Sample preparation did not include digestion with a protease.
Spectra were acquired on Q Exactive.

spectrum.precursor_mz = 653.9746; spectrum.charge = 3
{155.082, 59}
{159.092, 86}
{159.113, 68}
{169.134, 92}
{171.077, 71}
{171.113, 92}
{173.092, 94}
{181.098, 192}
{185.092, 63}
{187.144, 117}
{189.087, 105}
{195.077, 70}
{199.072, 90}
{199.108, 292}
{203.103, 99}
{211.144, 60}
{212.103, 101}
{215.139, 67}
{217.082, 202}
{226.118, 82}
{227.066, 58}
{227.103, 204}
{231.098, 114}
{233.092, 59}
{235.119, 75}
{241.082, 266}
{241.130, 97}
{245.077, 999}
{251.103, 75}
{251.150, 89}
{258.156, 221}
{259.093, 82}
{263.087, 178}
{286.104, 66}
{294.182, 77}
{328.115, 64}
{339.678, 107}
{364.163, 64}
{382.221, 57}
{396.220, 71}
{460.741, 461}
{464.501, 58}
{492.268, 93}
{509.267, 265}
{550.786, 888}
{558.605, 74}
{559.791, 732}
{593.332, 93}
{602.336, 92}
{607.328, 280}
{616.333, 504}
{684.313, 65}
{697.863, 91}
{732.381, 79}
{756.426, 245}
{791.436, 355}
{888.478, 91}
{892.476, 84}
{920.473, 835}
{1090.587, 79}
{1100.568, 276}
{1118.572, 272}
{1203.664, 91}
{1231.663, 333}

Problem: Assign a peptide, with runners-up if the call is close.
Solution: TRPHWLEPTIYSSEED
Assignment confidence: near certain
Other possibilities: nothing close

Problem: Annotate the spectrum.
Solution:
imm W	159.092
int. PT-CO	171.113
int. PT-H2O	181.098
int. TI-CO	187.144
int. SE-CO	189.087
int. SE-H2O	199.072
int. PT	199.108
int. TI	215.139
int. SE	217.082
int. EP	227.103
int. EE-CO	231.098
int. YS-H2O	233.092
int. PH	235.119
int. EE-H2O	241.082
b2-NH3	241.130
y2-H2O	245.077
int. YS	251.103
b2	258.156
int. EE	259.093
y2	263.087
b5(2+)	339.678
b6(2+)	396.220
b7(2+)	460.741
b4	492.268
b8(2+)	509.267
b9-H2O(2+)	550.786
b9(2+)	559.791
b10-H2O(2+)	607.328
b10(2+)	616.333
b11(2+)	697.863
b12-H2O(2+)	732.381
b6	791.436
a7	892.476
b7	920.473
a9	1090.587
b9-H2O	1100.568
b9	1118.572
a10	1203.664
b10	1231.663

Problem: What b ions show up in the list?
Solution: b2, b4, b5, b6, b7, b8, b9, b10 and b11.

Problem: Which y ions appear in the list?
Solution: y2.

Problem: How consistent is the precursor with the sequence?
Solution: Using the theoretical m/z of 653.9743, one obtains an error of +0.5 ppm.

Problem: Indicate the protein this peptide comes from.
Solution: Autophagy-related protein 2 homolog B (Atg2b, Q80XK6, Mus musculus), residues 1137 to 1152.